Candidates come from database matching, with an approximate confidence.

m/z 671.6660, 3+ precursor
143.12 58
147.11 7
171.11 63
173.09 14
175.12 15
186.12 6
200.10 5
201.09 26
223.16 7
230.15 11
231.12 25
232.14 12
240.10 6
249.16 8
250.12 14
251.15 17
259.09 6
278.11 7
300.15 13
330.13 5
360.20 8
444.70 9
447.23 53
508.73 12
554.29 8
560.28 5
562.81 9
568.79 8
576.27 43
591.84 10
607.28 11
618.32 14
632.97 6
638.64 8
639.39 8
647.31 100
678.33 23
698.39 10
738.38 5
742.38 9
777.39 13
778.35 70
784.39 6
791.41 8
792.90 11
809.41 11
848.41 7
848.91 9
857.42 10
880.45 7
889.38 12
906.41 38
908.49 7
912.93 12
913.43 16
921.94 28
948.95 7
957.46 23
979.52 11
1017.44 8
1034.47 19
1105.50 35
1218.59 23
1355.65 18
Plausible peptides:
#1 VAEETKHLAQQMAESQGR | 0.99
PTMs: none
Chemical formula: C82H137N27O30S
Calculated monoisotopic mass: 2011.9745 Da
Precursor error: +0.8 ppm
Intensity explained: 84%
Bonds covered: 17 of 17
Source protein: Damage-inducible protein J (VSAL_p840_54, B6ET25)
Position in protein: 9-26
Neutral mass: 2011.976 Da
Assignments:
mz,ion
143.12,a2
171.11,b2
173.09,int. AE-CO
175.12,y1
200.10,int. AQ
201.09,int. AE
223.16,int. HL-CO
230.15,int. TK
232.14,y2
251.15,int. HL
259.09,int. EE
300.15,b3
330.13,int. AEE
360.20,y3
444.70,y8-H2O^2
447.23,y4
508.73,y9-H2O^2
554.29,b10^2
576.27,y5
618.32,b11^2
638.64,y17^3
647.31,y6
678.33,y12^2
742.38,y13^2
777.39,b7-H2O
778.35,y7
784.39,y14-NH3^2
792.90,y14^2
848.41,y15-H2O^2
848.91,y15-NH3^2
857.42,y15^2
889.38,y8-NH3
906.41,y8
908.49,b8
912.93,y16-H2O^2
913.43,y16-NH3^2
921.94,y16^2
948.95,y17-NH3^2
957.46,y17^2
979.52,b9
1017.44,y9-NH3
1034.47,y9
1105.50,y10
1218.59,y11
1355.65,y12

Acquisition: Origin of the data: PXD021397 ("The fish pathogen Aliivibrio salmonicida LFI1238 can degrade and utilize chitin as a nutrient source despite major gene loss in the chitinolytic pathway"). The sample was prepared from Aliivibrio salmonicida LFI1238. The sample: strain: LFI1238; medium: minimal medium with 1% beta-chitin as sole carbon source; time: mid-exponential phase. Proteins were subjected to digestion with trypsin. Instrument: Q Exactive (fragmentation by HCD).